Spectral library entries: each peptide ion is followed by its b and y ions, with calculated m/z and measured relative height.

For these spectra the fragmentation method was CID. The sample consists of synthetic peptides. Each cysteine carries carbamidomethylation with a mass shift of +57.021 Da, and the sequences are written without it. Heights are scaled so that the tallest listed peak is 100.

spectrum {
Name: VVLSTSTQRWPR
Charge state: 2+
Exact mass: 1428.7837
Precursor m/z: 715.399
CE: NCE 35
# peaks
972.547:100 b9 | 616.331:80 y10++ | 1158.627:73 b10 | 458.251:63 y3
665.865:62 y11++ | 272.172:47 y2 | 587.340:44 b6 | 559.789:43 y9++
516.273:41 y8++ | 1255.679:40 b11 | 628.343:35 b11++ | 614.352:35 y4
688.388:33 b7 | 930.490:30 y7 | 399.260:24 b4 | 422.233:19 y6++
843.458:19 y6 | 1118.570:17 y9 | 486.777:14 b9++ | 1031.538:14 y8
312.228:10 b3 | 742.411:10 y5 | 500.308:10 b5 | 1231.654:8 y10
816.446:3 b8
}

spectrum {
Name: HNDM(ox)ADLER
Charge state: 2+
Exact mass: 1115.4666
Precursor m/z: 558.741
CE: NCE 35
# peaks
417.246:100 y3 | 979.415:99 y8 | 865.372:90 y7 | 700.236:77 b6
252.109:45 b2 | 750.345:41 y6 | 942.362:22 b8 | 367.136:21 b3
532.273:15 y4 | 603.310:14 y5 | 175.119:13 y1 | 490.211:12 y8++
514.171:9 b4 | 813.320:6 b7 | 585.209:5 b5 | 304.162:4 y2
471.685:3 b8++ | 375.676:2 y6++ | 433.190:1 y7++ | 407.163:1 b7++
293.108:1 b5++
}

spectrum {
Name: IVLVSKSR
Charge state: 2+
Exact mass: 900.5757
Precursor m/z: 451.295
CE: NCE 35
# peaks
345.219:100 y6++ | 689.430:94 y6 | 477.278:59 y4 | 576.346:46 y5
213.160:41 b2 | 394.753:25 y7++ | 326.244:24 b3 | 425.312:9 b4
390.246:9 y3 | 262.151:7 y2 | 788.499:3 y7 | 288.677:3 y5++
640.439:2 b6 | 175.119:2 y1 | 727.471:2 b7 | 512.344:1 b5
239.143:1 y4++ | 320.723:1 b6++
}

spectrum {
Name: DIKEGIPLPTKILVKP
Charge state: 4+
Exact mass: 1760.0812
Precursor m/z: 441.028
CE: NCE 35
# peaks
504.844:100 y9++ | 399.776:48 y7++ | 798.545:38 y7 | 377.211:34 b7++
336.899:24 y9+++ | 482.279:19 b9++ | 753.414:15 b7 | 549.347:13 b15+++
549.359:13 y15+++ | 473.625:9 b13+++ | 343.234:9 y3 | 543.277:8 b5
653.392:7 b12++ | 229.118:6 b2 | 398.236:6 b11+++ | 456.318:6 y4
553.371:4 y10++ | 656.361:4 b6 | 963.551:4 b9 | 759.469:4 b14++
638.424:4 y12++ | 369.250:4 y10+++ | 569.402:3 y5 | 486.256:3 b4
433.753:3 b8++ | 349.252:3 y6++ | 406.944:3 y11+++ | 866.498:2 b8
709.935:2 b13++ | 179.110:1 b3++ | 357.213:1 b3 | 285.205:1 y5++
299.204:1 y8+++ | 448.302:1 y8++ | 266.853:1 y7+++ | 244.166:1 y2
1008.682:1 y9 | 272.142:1 b5++ | 435.931:1 b12+++ | 697.497:1 y6
233.171:1 y6+++ | 172.121:1 y3++ | 823.516:1 b15++ | 823.534:1 y15++
1064.599:1 b10 | 1192.694:1 b11
}

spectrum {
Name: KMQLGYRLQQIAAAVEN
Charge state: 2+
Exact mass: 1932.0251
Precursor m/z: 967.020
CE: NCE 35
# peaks
836.472:100 b15++ | 786.938:81 b14++ | 900.993:72 b16++ | 751.419:49 b13++
1359.757:28 b11 | 558.307:26 b5 | 715.900:25 b12++ | 877.471:19 b7
721.370:16 b6 | 623.840:14 b10++ | 680.382:14 b11++ | 1246.672:14 b10
1118.614:13 b9 | 837.452:11 y15++ | 815.426:11 y8 | 1430.794:11 b12
1501.831:10 b13 | 990.555:10 b8 | 688.370:9 y12++ | 943.484:8 y9
687.367:8 y7 | 503.246:8 y5 | 1212.670:6 y11 | 773.423:6 y14++
574.283:6 y6 | 1375.733:5 y12 | 1572.868:4 b14 | 716.881:4 y13++
501.285:3 b4 | 1545.838:3 y14 | 1432.754:3 y13 | 388.201:1 b3
1673.897:1 y15 | 1056.568:1 y10 | 361.172:1 y3 | 1671.936:1 b15
432.209:1 y4
}

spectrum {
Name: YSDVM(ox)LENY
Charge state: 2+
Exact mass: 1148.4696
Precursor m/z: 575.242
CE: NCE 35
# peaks
968.403:100 b8 | 854.360:90 b7 | 538.251:86 y4 | 612.233:69 b5
182.081:62 y1 | 725.317:51 b6 | 296.124:44 y2 | 425.167:33 y3
465.198:32 b4 | 685.286:30 y5 | 986.414:19 y8 | 366.130:19 b3
251.103:10 b2 | 784.355:4 y6 | 899.382:3 y7
}

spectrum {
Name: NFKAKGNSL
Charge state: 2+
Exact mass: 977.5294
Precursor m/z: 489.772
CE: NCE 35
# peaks
589.330:100 y6 | 589.346:100 b5 | 717.425:98 y7 | 432.751:89 y8++
262.119:22 b2 | 424.225:20 b8++ | 359.216:19 y7++ | 518.293:17 y5
461.251:14 b4 | 219.134:9 y2 | 390.198:8 y4 | 390.214:8 b3
760.410:7 b7 | 380.709:5 b7++ | 646.367:4 b6 | 864.494:3 y8
847.442:2 b8 | 333.177:2 y3 | 231.129:1 b4++ | 323.687:1 b6++
295.169:1 y6++ | 295.176:1 b5++
}

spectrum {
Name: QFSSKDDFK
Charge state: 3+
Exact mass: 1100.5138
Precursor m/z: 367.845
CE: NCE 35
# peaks
294.181:100 y2 | 413.701:58 y7++ | 404.677:44 b7++ | 524.235:9 y4
487.235:8 y8++ | 326.669:8 y5++ | 276.134:6 b2 | 409.208:6 y3
478.211:4 b8++ | 347.164:3 b6++ | 262.621:2 y4++ | 370.185:2 y6++
147.113:2 y1 | 289.650:1 b5++ | 450.198:1 b4 | 205.108:1 y3++
}

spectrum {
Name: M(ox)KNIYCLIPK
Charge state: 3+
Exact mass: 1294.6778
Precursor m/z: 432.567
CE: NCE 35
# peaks
630.364:100 y5 | 470.225:78 b7++ | 470.334:78 y4 | 397.217:42 y6++
244.166:39 y2 | 503.265:38 b4 | 413.683:34 b6++ | 357.250:31 y3
315.686:25 y5++ | 333.668:17 b5++ | 526.767:13 b8++ | 666.328:13 b5
390.181:12 b3 | 575.293:9 b9++ | 276.138:8 b2 | 147.113:7 y1
574.828:5 y9++ | 939.443:5 b7 | 793.428:5 y6 | 510.781:5 y8++
453.760:3 y7++ | 826.359:2 b6 | 252.136:2 b4++ | 179.128:1 y3++
1052.527:1 b8 | 906.512:1 y7
}